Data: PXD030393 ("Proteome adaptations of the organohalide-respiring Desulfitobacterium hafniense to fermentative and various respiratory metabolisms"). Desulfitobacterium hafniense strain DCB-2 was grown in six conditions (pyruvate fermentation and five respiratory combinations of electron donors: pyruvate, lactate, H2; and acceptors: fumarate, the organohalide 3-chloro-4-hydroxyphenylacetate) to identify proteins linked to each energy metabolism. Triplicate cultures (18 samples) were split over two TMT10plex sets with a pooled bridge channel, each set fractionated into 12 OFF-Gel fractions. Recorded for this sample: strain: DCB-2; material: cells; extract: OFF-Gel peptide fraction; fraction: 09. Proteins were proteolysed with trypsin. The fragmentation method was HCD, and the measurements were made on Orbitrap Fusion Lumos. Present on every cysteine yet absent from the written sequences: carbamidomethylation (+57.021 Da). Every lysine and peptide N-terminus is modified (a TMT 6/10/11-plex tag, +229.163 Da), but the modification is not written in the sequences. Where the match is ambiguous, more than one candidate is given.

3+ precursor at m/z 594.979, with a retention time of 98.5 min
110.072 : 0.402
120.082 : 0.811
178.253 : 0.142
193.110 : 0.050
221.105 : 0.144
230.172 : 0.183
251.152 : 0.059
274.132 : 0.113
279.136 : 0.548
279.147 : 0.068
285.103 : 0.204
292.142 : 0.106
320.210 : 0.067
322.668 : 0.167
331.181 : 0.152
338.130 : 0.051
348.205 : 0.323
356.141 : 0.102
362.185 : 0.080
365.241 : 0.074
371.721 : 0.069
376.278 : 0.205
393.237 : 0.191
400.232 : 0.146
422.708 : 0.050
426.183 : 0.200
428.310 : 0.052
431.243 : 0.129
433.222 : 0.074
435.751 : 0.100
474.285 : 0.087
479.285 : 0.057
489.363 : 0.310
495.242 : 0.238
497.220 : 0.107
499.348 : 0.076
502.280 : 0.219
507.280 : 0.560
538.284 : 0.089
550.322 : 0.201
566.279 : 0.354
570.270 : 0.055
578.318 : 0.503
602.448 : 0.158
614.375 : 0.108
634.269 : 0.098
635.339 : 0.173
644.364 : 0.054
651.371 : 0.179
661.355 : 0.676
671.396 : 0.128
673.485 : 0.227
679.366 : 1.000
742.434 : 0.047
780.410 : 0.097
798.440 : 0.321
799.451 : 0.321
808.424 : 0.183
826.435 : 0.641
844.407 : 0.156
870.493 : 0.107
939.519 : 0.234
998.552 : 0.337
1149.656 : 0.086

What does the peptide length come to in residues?
Residue count: 13.

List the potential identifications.
YNATFIPLHM(+15.99)APY, probable; else YNATFIPLH(+15.99)MAPY, outside chance
Positional isomers that this scan does not fully resolve.

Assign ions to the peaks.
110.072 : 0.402 Imm-H
120.082 : 0.811 Imm-F
178.253 : 0.142 ?
193.110 : 0.050 ?
221.105 : 0.144 ?
230.172 : 0.183 tag ion
251.152 : 0.059 internal LH
274.132 : 0.113 ?
279.136 : 0.548 y(2)
279.147 : 0.068 ?
285.103 : 0.204 internal HM(+15.99)
292.142 : 0.106 ?
320.210 : 0.067 ?
322.668 : 0.167 ?
331.181 : 0.152 ?
338.130 : 0.051 ?
348.205 : 0.323 internal PLH
356.141 : 0.102 internal HM(+15.99)A
362.185 : 0.080 ?
365.241 : 0.074 a(1)
371.721 : 0.069 ?
376.278 : 0.205 ?
393.237 : 0.191 b(1)
400.232 : 0.146 ?
422.708 : 0.050 y(7)++
426.183 : 0.200 ?
428.310 : 0.052 ?
431.243 : 0.129 ?
433.222 : 0.074 ?
435.751 : 0.100 ?
474.285 : 0.087 ?
479.285 : 0.057 a(2)
489.363 : 0.310 ?
495.242 : 0.238 internal PLHM(+15.99)
497.220 : 0.107 ?
499.348 : 0.076 ?
502.280 : 0.219 ?
507.280 : 0.560 b(2)
538.284 : 0.089 ?
550.322 : 0.201 a(3)
566.279 : 0.354 internal PLHM(+15.99)A
570.270 : 0.055 y(5)-CH4SO
578.318 : 0.503 b(3)
602.448 : 0.158 ?
614.375 : 0.108 ?
634.269 : 0.098 y(5)
635.339 : 0.173 ?
644.364 : 0.054 ?
651.371 : 0.179 a(4)
661.355 : 0.676 b(4)-H2O
671.396 : 0.128 ?
673.485 : 0.227 ?
679.366 : 1.000 b(4)
742.434 : 0.047 ?
780.410 : 0.097 y(7)-CH4SO
798.440 : 0.321 a(5)
799.451 : 0.321 a(5) isotope
808.424 : 0.183 b(5)-H2O
826.435 : 0.641 b(5)
844.407 : 0.156 y(7)
870.493 : 0.107 ?
939.519 : 0.234 b(6)
998.552 : 0.337 ?
1149.656 : 0.086 b(8)

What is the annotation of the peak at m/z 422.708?
m/z 422.708 is labelled y(7)++, which refers to the last 7 residues (PLHMAPY), charge 2+.

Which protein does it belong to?
Uroporphyrinogen decarboxylase (URO-D) domain-containing protein (Dhaf_3885, B8FSB3), residues 231 to 243.